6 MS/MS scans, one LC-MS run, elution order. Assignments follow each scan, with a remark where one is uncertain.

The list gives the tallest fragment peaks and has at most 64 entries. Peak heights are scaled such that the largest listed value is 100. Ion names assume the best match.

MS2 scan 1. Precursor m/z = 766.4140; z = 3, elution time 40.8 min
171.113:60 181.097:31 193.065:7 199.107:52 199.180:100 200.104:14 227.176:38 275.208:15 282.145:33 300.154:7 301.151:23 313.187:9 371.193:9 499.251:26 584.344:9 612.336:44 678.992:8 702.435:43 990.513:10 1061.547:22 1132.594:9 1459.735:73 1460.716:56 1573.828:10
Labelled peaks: 199.180 = a2, 1459.735 = y13, 612.336 = int PTTAQL, 227.176 = b2, 282.145 = int PTT-H2O, 499.251 = int PTTAQ, 301.151 = int TAQ, 1061.547 = y9, 275.208 = y2, 990.513 = y8, 1132.594 = y10, 313.187 = int AQL, 371.193 = int PTTA, 300.154 = int PTT
ID: ILPTTAQLPTEAAAEEEKEKK [highly likely]
Share of listed intensity explained: 59% | Precursor neutral mass: 2296.220 Da

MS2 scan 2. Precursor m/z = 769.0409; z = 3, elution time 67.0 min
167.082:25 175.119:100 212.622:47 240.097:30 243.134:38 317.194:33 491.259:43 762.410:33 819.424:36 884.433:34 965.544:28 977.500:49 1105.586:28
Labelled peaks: 175.119 = y1, 977.500 = y11, 491.259 = y5, 819.424 = y9, 762.410 = y8
ID: DTDGEVTHFVAGVGTGGTITGTGR [about even]
Precursor neutral mass: 2304.101 Da

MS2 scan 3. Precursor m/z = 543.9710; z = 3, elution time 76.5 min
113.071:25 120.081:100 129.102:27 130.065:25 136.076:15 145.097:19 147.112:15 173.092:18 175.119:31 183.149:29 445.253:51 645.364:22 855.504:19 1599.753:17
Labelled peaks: 120.081 = F immonium, 445.253 = y5, 175.119 = y1, 645.364 = y7, 145.097 = a2, 855.504 = y9, 173.092 = b2
ID: TAEQVFVPLTVGGGVR [highly likely]
Share of listed intensity explained: 63% | Precursor neutral mass: 1628.891 Da

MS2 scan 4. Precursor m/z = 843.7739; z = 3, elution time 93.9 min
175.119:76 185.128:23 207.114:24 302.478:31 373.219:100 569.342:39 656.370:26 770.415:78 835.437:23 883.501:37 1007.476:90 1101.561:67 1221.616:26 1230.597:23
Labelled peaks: 373.219 = y3, 770.415 = y7, 175.119 = y1, 1101.561 = y10, 569.342 = y5, 883.501 = y8, 656.370 = y6, 1230.597 = y11
ID: MAKPVIVATQM(+15.99)LESMINSPVPTR [about even]; M(+15.99)AKPVIVATQMLESMINSPVPTR [about even]
Precursor neutral mass: 2528.300 Da

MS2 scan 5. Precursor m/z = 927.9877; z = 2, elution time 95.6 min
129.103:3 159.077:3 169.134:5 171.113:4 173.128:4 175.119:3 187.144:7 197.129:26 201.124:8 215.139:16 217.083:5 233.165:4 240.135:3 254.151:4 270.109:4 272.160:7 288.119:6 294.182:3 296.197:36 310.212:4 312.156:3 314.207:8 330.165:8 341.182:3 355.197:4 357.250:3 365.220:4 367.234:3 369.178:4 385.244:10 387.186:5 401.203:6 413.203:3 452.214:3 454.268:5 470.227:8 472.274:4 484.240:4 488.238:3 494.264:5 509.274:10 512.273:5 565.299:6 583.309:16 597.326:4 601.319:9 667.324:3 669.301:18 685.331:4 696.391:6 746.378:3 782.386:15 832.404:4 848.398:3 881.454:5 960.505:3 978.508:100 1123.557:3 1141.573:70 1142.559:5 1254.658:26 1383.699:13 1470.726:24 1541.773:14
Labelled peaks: 978.508 = y9, 1141.573 = y10, 296.197 = b3-H2O, 1254.658 = y11, 197.129 = b2-H2O, 1470.726 = y13, 669.301 = y6, 583.309 = b6-H2O, 215.139 = b2, 782.386 = y7, 1541.773 = y14, 1383.699 = y12, 509.274 = y5, 385.244 = b4, 601.319 = b6, 314.207 = b3, 330.165 = int SEI, 201.124 = int TV, 272.160 = int TVA, 187.144 = a2, 696.391 = b7-H2O, 401.203 = int ASEI, 288.119 = int ASE, 217.083 = int SE, 454.268 = b5-H2O, 387.186 = int VASE, 881.454 = y8, 270.109 = int ASE-H2O, 171.113 = int VA, 173.128 = int TV-CO, 365.220 = y3, 310.212 = int PVL, 472.274 = b5, 254.151 = int TVA-H2O, 294.182 = y2, 312.156 = int SEI-H2O, 129.103 = y1-H2O, 367.234 = b4-H2O, 357.250 = a4, 159.077 = int AS, 960.505 = y9-H2O, 1123.557 = y10-H2O
ID: LTVASEIYPVLC(+57.02)GSAFK [almost certain]
Share of listed intensity explained: 86% | Precursor neutral mass: 1853.961 Da

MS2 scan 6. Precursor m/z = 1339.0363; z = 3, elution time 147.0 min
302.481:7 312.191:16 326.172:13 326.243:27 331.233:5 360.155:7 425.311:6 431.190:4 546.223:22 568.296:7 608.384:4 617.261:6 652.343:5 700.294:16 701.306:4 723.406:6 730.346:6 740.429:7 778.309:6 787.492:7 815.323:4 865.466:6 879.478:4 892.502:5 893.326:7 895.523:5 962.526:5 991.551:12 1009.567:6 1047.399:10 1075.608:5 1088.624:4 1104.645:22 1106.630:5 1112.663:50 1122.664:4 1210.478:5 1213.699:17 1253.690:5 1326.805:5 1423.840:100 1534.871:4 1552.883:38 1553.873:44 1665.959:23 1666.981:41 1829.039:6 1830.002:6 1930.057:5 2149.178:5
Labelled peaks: 1423.840 = y13, 1112.663 = y10, 1552.883 = y14, 326.243 = b3, 1665.959 = y15, 1104.645 = b11-H2O, 1213.699 = y11, 312.191 = int PIT, 326.172 = int PEV, 991.551 = b10-H2O, 740.429 = b7, 787.492 = y7, 568.296 = int PEVIE, 360.155 = int PDF, 1829.039 = y16, 723.406 = b7-NH3, 425.311 = b4, 1009.567 = b10, 331.233 = y3, 1253.690 = b12, 1930.057 = y17, 1534.871 = y14-H2O, 1122.664 = b11, 608.384 = b6-H2O, 431.190 = int PDFA
ID: VILVNSNPATIMTDPDFADATYIEPITPEVIETIIAK [highly likely]
Share of listed intensity explained: 63% | Precursor neutral mass: 4014.087 Da

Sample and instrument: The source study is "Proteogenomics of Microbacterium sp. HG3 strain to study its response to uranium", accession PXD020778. Taxonomy: Microbacterium sp. The sample: strain: HG3. Proteolysis: trypsin. Spectrometer: Q Exactive HF.